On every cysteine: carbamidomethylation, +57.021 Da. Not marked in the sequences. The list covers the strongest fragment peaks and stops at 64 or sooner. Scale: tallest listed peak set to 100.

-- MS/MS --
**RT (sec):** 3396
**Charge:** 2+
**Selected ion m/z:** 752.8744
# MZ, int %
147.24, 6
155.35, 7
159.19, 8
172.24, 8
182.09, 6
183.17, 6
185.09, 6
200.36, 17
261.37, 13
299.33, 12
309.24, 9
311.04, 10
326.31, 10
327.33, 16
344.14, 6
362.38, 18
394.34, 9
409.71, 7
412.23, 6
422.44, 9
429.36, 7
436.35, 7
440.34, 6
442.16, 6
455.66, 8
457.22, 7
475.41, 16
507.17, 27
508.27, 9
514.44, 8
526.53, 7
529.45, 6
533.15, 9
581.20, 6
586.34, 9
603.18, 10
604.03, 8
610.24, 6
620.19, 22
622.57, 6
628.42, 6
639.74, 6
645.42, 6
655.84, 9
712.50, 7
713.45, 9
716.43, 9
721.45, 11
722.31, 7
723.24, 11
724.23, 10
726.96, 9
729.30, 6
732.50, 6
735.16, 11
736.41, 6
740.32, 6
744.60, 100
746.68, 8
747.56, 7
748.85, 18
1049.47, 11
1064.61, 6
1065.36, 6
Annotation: 147.24 (y1); 261.37 (y2); 362.38 (y3); 475.41 (y4); 716.43 (y6); 327.33 (b4); 440.34 (b5); 309.24 (b4-18); 422.44 (b5-18); 155.35 (a2); 299.33 (a4); 412.23 (a5)
Ranked matches:
1) (-17.03)-QAGSISM(+15.99)DLQLTNK (prob. 0.99)
Modifications: cyclisation to pyroglutamate on the N-terminus and oxidation on M7
Formula: C62H105N17O24S
Monoisotopic mass: 1503.7239 Da
Precursor mass error: +6.9 ppm
Intensity explained: 19%
Bonds covered: 7 of 13
Protein match: AP-1 complex subunit beta-1 (Ap1b1, O35643)
Species: Mus musculus
Measured neutral mass: 1503.734 Da
Residues the ladder does not order: Q1-S4, S6-D8, L9-Q10

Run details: Sample source (organism): Mus musculus. Enzymatic digestion was performed using trypsin. The mass spectrometer used was Orbitrap Fusion Lumos, with HCD as the fragmentation method. The fragment scans are low resolution (about ±0.5 m/z).